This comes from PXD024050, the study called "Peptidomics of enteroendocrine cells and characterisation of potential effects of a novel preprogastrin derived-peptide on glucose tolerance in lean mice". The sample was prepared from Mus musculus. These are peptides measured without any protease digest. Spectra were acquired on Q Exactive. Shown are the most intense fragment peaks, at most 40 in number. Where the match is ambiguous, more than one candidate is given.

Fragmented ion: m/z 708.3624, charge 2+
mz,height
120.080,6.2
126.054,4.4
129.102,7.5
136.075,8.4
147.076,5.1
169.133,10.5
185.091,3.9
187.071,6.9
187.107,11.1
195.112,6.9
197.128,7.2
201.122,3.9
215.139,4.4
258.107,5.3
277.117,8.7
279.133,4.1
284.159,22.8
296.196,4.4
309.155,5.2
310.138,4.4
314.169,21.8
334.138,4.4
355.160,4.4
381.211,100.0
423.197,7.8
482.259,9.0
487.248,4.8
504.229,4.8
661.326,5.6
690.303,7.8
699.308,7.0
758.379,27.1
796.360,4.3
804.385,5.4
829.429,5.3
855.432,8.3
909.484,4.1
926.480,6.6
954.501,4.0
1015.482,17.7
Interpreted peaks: 187.07 = b2+; 187.11 = y2-H2O+; 258.11 = b3+; 355.16 = b4+; 804.39 = b9+; 1015.48 = b11+
Possible identities:
- ADAPPPPSAPNPVVS 0.90
Mods: none
Molecular formula: C63H98N16O21
Bonds covered: 5 of 14
Taxon: Mus musculus
Observed mass: 1414.710 Da